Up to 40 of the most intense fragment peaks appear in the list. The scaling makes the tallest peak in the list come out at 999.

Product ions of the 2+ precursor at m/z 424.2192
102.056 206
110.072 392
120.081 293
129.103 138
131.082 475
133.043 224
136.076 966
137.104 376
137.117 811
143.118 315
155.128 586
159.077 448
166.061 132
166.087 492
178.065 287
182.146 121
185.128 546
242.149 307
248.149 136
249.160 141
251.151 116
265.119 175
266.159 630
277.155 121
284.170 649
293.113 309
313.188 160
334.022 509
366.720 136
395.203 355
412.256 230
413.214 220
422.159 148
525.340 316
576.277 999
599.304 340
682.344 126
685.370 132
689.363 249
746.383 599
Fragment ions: y1 +K[Label:13C(6)15N(2)] 155.128, y2 +E 284.170, y3 +E 413.214, y4 +Y 576.277, y5 +I 689.363, y6 +G 746.383, b2 +TG 159.077, y1-18 137.117, y2-18 266.159, y3-18 395.203, a2 131.082, internal IY-28 249.160, internal YE-28 265.119, internal IY 277.155, internal YE 293.113, internal YEE 422.159, E immonium 102.056, Y immonium 136.076
Peptide candidates:
- TGIYEEK[Label:13C(6)15N(2)] 99%
Theoretical neutral mass: 846.4214 Da
Error: +2.8 ppm
Share of listed intensity explained: 58%
Backbone bonds with an ion: 6 of 6
Source protein: Calnexin (CANX, P27824)
Location: 211-217
Neutral mass: 846.424 Da
Order taken from the database: none

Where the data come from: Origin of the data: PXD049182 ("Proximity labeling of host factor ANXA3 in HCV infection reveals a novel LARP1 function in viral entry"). The sample: organism: Homo sapiens; hepatitis C virus; strain: Huh7.5; material: cell lysate streptavidin pull-down; extract: biotinylated proteins, streptavidin enrichment, in-gel trypsin digest. The peptides result from digestion with trypsin. Setup: Q Exactive, HCD.